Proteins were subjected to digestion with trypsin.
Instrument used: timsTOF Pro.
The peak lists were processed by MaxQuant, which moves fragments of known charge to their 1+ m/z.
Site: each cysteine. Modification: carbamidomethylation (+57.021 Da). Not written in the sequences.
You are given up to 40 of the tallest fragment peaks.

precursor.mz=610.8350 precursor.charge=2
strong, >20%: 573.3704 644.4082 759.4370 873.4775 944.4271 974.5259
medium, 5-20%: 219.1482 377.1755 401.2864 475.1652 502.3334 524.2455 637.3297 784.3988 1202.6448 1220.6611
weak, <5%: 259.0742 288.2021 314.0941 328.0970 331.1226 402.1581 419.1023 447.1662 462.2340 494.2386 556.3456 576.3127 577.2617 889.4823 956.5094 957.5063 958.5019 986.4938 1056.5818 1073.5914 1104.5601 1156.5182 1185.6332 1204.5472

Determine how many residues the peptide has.
Residue count: 11.

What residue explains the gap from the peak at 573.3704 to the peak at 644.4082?
The gap equals 71.0378 and corresponds to alanine (A), which has a residue mass of 71.0371.

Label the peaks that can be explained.
288.2021 = y2 | 401.2864 = y3 | 502.3334 = y4 | 573.3704 = y5 | 644.4082 = y6 | 759.4370 = y7 | 873.4775 = y8 | 974.5259 = y9 | 1073.5914 = y10 | 462.2340 = b4 | 577.2617 = b5 | 556.3456 = y5-NH3 | 956.5094 = y9-H2O | 957.5063 = y9-NH3 | 219.1482 = a2 | 1220.6611 = precursor | 331.1226 = int(TND) | 402.1581 = int(TNDA)

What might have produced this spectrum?
FVTNDAATILR (prob. 99%)

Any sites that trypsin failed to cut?
No missed sites.